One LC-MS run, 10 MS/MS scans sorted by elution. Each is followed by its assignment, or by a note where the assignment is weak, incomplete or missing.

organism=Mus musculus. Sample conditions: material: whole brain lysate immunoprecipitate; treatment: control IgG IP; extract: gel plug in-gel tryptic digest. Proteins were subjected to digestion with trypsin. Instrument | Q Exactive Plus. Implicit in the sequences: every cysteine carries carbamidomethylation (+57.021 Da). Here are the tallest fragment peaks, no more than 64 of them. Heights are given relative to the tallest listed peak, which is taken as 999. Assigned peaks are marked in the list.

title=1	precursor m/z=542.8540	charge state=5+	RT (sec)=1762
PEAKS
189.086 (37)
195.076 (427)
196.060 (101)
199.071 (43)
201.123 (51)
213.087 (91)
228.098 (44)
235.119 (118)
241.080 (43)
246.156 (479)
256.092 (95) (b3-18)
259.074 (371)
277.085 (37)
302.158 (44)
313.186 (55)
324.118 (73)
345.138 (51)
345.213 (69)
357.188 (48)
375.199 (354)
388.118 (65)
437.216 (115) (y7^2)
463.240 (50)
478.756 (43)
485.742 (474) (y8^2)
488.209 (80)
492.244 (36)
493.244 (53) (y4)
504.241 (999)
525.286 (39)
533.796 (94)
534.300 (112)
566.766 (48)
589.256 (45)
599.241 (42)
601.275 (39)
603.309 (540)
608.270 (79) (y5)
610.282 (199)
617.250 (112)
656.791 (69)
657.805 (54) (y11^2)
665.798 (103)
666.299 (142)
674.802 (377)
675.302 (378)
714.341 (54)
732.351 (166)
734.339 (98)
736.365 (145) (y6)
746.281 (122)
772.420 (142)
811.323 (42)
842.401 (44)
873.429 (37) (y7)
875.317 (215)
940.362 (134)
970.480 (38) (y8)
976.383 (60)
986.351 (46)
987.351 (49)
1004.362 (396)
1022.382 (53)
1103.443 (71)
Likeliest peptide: GSEPSTEHSQKEVTQDPHKDVCSK, 0.90
Mods: only the fixed ones
From protein: Ankyrin-2 (Ank2, Q8C8R3)
Precursor neutral mass: 2709.234 Da
Order not fixed by the main ion series: G1-V13, T14-D16, V21-K24

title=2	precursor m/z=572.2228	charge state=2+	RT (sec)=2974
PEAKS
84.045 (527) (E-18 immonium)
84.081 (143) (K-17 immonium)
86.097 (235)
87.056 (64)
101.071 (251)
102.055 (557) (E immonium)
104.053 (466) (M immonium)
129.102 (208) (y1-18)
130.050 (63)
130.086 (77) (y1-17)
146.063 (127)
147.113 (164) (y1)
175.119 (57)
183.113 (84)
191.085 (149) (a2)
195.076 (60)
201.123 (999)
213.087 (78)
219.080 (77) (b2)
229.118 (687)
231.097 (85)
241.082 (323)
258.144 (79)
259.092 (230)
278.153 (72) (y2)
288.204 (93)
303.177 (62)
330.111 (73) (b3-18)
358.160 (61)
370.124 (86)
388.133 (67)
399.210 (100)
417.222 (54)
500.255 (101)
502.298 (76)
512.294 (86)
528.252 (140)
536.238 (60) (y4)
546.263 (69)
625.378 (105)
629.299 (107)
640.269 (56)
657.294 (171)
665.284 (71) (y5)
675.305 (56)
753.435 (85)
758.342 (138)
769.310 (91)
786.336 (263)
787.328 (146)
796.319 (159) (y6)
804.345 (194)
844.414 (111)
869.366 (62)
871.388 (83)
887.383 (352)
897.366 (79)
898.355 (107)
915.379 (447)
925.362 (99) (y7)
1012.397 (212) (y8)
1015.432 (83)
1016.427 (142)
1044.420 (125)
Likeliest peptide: MSEMEEEMK, 0.99
Mods: none
From protein: Protein phosphatase 1 regulatory subunit 12B (Ppp1r12b, Q8BG95)
Precursor neutral mass: 1142.431 Da
Order not fixed by the main ion series: none

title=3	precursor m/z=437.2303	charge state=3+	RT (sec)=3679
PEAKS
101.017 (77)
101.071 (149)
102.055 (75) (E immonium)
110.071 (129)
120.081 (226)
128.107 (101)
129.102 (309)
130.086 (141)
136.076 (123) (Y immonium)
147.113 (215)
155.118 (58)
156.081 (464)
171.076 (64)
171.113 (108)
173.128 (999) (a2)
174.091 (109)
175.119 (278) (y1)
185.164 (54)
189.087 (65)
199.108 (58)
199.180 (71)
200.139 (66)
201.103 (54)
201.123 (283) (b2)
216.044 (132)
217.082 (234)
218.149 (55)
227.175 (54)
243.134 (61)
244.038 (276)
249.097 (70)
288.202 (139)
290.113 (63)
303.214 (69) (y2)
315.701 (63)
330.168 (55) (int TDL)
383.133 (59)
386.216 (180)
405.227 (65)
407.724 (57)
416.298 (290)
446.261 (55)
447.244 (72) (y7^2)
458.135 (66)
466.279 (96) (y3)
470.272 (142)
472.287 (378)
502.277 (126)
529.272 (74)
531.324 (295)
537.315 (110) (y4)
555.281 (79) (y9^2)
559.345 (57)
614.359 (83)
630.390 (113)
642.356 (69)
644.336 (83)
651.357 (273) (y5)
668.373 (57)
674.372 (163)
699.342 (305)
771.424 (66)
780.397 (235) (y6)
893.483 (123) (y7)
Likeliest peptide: TVTDLENAYKR, 0.99
Mods: none
From protein: Beta-hexosaminidase subunit beta (Hexb, P20060)
Precursor neutral mass: 1308.669 Da
Order not fixed by the main ion series: T1-V2, T3-D4

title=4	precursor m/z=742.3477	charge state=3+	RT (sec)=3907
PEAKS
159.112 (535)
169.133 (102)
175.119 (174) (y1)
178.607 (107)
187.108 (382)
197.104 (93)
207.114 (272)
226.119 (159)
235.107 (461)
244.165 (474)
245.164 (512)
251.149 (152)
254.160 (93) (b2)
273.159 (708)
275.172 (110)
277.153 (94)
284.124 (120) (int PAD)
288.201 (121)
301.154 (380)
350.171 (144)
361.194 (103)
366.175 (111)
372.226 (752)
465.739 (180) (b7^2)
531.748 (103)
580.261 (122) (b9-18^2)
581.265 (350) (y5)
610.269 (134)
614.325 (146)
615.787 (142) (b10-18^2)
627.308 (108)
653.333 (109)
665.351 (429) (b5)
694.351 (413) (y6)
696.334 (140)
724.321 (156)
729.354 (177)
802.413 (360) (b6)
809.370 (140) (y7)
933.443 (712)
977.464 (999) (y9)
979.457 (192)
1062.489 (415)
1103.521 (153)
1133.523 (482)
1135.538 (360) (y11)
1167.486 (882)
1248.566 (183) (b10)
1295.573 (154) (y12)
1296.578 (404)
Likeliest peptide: RPWPQHQCSAPADLGYEGR, 0.99
Mods: only the fixed ones
From protein: Protein phosphatase 1E (Ppm1e, Q80TL0)
Precursor neutral mass: 2224.021 Da
Order not fixed by the main ion series: R1-P2, W3-Q5, S9-A10, P11-A12, G15-G18

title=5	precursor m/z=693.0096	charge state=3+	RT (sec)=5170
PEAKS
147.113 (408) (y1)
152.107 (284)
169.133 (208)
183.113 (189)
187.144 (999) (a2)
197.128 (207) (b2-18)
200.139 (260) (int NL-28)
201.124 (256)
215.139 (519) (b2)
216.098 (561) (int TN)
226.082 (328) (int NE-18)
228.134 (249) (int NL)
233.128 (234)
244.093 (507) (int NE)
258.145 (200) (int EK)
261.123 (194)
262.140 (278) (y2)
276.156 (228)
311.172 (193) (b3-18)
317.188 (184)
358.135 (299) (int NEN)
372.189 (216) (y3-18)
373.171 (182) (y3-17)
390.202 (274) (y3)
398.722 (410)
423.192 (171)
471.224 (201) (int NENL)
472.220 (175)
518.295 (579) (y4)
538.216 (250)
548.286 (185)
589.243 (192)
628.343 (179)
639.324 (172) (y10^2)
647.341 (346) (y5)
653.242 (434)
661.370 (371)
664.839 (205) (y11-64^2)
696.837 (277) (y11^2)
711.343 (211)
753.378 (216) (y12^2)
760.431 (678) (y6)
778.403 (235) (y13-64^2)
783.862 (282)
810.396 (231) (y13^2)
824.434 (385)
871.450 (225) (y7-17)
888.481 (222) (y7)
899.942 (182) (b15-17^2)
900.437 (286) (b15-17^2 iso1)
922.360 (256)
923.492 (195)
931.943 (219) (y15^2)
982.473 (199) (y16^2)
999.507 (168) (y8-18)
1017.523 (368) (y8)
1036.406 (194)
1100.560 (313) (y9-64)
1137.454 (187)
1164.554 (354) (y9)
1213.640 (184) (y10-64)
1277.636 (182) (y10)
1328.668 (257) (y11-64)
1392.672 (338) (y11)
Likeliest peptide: LTNENLDLM[+15.9949]EQLEKQDK, 0.99
Mods: oxidation on M9
From protein: Unconventional myosin-Va (Myo5a, D3Z4J3)
Precursor neutral mass: 2076.007 Da
Order not fixed by the main ion series: N3-E4

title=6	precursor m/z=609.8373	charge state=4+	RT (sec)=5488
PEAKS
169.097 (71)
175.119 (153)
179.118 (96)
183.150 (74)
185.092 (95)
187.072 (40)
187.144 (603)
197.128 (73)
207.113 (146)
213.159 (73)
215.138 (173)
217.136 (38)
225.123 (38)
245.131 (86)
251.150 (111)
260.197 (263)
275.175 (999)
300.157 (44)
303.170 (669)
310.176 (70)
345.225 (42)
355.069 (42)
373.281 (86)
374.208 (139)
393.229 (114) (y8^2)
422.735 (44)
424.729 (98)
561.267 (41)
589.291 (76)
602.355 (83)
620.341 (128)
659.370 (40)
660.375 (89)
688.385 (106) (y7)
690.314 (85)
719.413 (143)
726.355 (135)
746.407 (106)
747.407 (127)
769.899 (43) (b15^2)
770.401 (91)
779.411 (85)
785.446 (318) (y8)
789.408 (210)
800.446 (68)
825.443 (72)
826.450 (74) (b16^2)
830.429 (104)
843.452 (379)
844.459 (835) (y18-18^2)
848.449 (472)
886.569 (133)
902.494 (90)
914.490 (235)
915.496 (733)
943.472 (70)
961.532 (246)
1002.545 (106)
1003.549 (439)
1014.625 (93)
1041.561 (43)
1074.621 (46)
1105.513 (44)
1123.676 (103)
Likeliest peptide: RLEFGKPASEPASPALPSAQGVVK, 0.60
Precursor neutral mass: 2435.320 Da

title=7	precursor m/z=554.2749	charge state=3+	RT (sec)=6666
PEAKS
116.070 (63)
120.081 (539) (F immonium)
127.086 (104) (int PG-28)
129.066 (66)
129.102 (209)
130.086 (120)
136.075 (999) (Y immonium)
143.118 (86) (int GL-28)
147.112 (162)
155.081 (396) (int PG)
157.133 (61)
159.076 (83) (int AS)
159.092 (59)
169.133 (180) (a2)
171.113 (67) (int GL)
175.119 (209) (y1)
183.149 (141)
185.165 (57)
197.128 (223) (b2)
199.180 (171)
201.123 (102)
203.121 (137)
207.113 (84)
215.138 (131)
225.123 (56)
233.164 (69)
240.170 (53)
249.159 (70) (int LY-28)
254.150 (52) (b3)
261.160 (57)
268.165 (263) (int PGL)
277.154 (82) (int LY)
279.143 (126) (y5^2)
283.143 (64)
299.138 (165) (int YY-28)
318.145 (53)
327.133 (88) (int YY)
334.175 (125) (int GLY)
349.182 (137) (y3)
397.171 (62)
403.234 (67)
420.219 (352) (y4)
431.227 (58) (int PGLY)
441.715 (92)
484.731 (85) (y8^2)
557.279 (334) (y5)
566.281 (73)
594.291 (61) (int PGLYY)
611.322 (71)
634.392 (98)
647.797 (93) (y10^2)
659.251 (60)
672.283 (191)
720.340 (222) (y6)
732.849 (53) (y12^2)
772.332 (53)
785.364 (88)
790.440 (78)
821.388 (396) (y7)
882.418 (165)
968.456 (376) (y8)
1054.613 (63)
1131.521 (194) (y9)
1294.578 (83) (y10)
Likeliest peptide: VPGLYYFTYHASSR, 0.99
Mods: none
Precursor neutral mass: 1659.803 Da
Order not fixed by the main ion series: V1-P2

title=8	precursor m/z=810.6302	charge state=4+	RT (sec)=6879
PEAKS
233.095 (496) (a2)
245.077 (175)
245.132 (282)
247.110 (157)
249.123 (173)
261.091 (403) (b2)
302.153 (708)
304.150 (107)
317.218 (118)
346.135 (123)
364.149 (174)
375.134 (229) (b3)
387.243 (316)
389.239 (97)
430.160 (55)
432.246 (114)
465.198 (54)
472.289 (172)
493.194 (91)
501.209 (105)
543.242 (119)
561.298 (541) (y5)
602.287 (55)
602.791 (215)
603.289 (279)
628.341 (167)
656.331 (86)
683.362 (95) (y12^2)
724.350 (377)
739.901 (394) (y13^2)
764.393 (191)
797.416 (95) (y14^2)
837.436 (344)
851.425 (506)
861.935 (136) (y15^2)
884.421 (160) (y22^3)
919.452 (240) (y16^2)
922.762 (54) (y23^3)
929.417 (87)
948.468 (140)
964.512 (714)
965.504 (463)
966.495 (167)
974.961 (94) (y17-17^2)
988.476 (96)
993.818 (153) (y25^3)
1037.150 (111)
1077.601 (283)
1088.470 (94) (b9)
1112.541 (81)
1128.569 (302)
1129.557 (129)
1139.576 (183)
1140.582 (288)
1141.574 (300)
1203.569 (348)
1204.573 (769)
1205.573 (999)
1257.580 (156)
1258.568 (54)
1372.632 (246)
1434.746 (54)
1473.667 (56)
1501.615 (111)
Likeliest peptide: MENVDVRDEWQDEDLPRPLPEDTGVER, 0.90
Mods: none
From protein: Caytaxin (Atcay, Q8BHE3)
Precursor neutral mass: 3238.492 Da
Order not fixed by the main ion series: M1-E2, V6-E9, W10-Q11, P16-D22, T23-R27

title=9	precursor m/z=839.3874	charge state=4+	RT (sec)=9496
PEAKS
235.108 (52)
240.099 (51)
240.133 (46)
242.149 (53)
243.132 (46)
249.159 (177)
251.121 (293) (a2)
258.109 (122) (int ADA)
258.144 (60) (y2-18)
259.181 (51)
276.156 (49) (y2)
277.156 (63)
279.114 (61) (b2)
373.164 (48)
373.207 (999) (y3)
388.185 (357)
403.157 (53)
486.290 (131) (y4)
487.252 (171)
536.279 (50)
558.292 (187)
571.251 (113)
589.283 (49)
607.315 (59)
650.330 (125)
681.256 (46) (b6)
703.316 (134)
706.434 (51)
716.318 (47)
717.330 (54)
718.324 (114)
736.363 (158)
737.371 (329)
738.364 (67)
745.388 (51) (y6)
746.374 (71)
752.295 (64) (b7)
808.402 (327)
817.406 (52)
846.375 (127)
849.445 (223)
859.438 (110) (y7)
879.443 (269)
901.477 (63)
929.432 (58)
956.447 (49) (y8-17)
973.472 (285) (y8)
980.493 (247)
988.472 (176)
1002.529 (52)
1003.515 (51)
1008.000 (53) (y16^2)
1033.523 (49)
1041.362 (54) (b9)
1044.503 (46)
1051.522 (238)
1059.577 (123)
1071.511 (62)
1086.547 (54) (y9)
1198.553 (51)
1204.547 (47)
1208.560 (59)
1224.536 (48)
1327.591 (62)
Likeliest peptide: MFSEADACELWIDEKEQWLNNMQIPEK, 0.90
Mods: only the fixed ones
From protein: Spectrin beta chain, non-erythrocytic 1 (Sptbn1, Q62261)
Precursor neutral mass: 3353.520 Da
Order not fixed by the main ion series: M1-F2, S3-D6, C8-E9, L10-W11, I12-W18, M22-Q23, E26-K27

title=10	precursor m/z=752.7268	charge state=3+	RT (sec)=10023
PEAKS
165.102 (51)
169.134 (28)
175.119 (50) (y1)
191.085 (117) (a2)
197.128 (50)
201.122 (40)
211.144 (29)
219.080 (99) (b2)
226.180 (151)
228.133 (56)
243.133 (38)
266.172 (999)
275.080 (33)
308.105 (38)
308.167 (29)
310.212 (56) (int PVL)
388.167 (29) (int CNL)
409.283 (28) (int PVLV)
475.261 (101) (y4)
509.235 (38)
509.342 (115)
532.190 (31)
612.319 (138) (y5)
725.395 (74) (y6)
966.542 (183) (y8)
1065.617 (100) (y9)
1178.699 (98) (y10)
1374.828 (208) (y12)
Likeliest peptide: SMFCNLEPVLVQLIHSVNR, 0.99
Mods: only the fixed ones
From protein: VPS35 endosomal protein-sorting factor-like (Vps35l, Q8BWQ6)
Precursor neutral mass: 2255.159 Da
Order not fixed by the main ion series: S1-M2, F3-E7, P8-V9, Q12-L13, S16-N18